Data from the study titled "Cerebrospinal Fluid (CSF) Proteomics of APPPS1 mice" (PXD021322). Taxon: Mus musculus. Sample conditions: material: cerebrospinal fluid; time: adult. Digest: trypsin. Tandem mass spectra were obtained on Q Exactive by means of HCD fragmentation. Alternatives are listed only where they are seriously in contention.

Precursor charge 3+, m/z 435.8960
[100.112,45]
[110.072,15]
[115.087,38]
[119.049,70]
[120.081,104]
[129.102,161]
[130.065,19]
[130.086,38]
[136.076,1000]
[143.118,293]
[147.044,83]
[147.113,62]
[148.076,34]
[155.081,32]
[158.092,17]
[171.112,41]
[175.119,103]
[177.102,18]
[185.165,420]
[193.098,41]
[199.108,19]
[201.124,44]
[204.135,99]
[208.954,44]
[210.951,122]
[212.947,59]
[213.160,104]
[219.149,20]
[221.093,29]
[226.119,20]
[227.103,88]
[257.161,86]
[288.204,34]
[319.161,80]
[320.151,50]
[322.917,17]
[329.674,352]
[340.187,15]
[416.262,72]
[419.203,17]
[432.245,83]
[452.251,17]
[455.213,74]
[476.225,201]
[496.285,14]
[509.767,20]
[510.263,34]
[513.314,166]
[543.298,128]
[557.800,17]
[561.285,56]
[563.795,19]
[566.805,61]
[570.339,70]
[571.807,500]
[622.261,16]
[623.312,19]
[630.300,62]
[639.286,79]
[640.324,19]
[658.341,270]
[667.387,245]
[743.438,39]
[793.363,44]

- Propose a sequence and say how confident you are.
  YGFRDPGPQLR, secure, 99%

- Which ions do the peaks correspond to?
  * 120.081 = immonium F
* 136.076 = immonium Y
* 155.081 = int PG
* 158.092 = y1-NH3
* 175.119 = y1
* 193.098 = a2
* 221.093 = b2
* 226.119 = int PQ
* 257.161 = y4^2+
* 288.204 = y2
* 320.151 = b5^2+
* 416.262 = y3
* 419.203 = int FRD
* 476.225 = int GFRD
* 496.285 = y4-NH3
* 513.314 = y4
* 543.298 = y9^2+
* 570.339 = y5
* 571.807 = y10^2+
* 622.261 = b5-NH3
* 639.286 = b5
* 667.387 = y6
* 793.363 = b7

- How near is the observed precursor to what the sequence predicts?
  Theoretical m/z 435.8948; mass error +2.8 ppm.

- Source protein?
  Chromogranin-A (Chga, P26339), residues 393 to 403.